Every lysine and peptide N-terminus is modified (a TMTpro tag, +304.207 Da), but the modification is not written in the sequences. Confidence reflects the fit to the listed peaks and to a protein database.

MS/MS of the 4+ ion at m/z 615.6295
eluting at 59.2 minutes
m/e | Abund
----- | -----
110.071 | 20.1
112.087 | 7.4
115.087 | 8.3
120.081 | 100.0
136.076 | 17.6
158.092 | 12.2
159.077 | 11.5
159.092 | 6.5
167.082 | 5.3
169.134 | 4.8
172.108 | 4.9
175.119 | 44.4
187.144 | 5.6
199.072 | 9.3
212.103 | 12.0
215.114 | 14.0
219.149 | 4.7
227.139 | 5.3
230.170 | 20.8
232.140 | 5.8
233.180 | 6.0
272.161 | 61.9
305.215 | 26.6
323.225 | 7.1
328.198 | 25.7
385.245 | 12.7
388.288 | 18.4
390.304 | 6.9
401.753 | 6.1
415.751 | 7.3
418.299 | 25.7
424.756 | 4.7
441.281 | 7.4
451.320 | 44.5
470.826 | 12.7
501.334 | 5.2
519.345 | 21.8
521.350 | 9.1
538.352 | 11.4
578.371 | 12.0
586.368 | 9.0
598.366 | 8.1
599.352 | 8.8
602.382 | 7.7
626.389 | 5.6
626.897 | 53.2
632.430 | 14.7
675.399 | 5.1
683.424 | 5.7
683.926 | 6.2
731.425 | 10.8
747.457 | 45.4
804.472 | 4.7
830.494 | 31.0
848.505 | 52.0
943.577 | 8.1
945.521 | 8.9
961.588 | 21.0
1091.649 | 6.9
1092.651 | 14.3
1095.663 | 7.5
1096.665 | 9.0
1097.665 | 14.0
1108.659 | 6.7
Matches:
  LTLDTIFVPNTGKK, confident
Modifications: only the fixed ones; Elemental formula: C95[13C]21H194N20[15N]6O30; Theoretical neutral mass: 2458.4981 Da; Intensity explained: 51%; Backbone bonds with an ion: 12 of 13; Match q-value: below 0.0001; Protein match: Non-selective voltage-gated ion channel VDAC3 (VDAC3, Q9Y277); Protein positions: 97-110
Explained peaks:
Imm-F 120.08
y6 2+ 626.90
b5 848.51
b4 747.46
y1 451.32
b5-H2O 830.49
intact tag 305.22
b1 418.30
b2 519.35
b6 961.59
b3 632.43
y3 2+ 470.83
y5 2+ 578.37
int(PN) 212.10
int(TG) 159.08
y4 2+ 521.35
b6-H2O 943.58
a1 390.30
b7 1108.66
b2-H2O 501.33

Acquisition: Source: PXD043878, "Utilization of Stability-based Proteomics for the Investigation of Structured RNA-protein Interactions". The sample analysed here came from Homo sapiens. Recorded for this sample: strain: LNCaP; material: nuclear lysate. Enzyme used for proteolysis: trypsin. Fragment spectra were generated by HCD and measured on Orbitrap Exploris 480.